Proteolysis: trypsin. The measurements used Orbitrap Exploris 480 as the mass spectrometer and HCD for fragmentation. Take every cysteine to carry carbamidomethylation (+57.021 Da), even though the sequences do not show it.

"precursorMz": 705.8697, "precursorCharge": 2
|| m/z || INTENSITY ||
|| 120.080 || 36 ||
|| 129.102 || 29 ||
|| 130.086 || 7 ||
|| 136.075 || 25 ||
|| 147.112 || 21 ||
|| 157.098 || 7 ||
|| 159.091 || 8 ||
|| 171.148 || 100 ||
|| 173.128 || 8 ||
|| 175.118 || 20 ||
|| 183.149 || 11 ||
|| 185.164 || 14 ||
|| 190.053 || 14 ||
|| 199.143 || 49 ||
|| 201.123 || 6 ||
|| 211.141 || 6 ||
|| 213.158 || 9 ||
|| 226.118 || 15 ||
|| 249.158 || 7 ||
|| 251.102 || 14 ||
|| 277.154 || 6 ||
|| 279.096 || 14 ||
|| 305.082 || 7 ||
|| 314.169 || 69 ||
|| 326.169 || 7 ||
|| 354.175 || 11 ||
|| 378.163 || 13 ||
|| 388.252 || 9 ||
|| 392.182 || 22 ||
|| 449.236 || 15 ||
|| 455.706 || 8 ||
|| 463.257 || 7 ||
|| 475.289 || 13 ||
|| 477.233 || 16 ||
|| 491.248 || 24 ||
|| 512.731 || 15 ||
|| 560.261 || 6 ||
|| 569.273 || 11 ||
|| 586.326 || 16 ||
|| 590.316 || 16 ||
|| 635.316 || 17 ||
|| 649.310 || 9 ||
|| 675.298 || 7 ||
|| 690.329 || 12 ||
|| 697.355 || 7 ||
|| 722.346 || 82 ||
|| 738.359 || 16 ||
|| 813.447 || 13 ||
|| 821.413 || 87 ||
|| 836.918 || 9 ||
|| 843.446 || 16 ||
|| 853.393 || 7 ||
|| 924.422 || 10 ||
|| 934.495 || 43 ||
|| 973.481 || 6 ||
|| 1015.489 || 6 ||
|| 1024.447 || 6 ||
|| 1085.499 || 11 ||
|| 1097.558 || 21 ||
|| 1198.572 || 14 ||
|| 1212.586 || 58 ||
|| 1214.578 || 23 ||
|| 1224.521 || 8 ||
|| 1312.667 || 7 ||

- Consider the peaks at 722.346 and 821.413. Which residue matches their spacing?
  The spacing comes out at 99.067. That corresponds to valine (V), residue mass 99.068.

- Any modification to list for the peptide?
  No reportable modification.

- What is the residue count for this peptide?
  The peptide has 13 residues.

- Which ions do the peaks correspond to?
  129.102: y1-H2O+ | 130.086: y1-NH3+ | 136.075: Imm-Y | 147.112: y1+ | 171.148: a2+ | 185.164: int(LV-CO) | 199.143: b2+ | 213.158: int(LV) | 249.158: int(YL-CO) | 251.102: int(DY-CO) | 277.154: int(YL) | 279.096: int(DY) | 314.169: b3+ | 378.163: int(VDY) | 388.252: y4+ | 392.182: int(DYL) | 449.236: a4+ | 475.289: y5+ | 477.233: b4+ | 491.248: int(VDYL) | 590.316: b5+ | 635.316: y6+ | 697.355: parent-NH3++ | 722.346: y7+ | 821.413: y8+ | 934.495: y9+ | 1097.558: y10+ | 1212.586: y11+

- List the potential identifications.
  VVDYLVSCSGALK
Assignment confidence: high
Next best: none

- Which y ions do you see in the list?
  y1, y4, y5, y6, y7, y8, y9, y10 and y11.

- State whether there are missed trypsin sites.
  No site was missed.

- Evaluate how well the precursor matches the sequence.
  The expected m/z is 705.8685, making the error +1.7 ppm.

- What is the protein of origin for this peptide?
  Condensin complex subunit 1 (dpy-28, Q9U2M1), residues 109 to 121.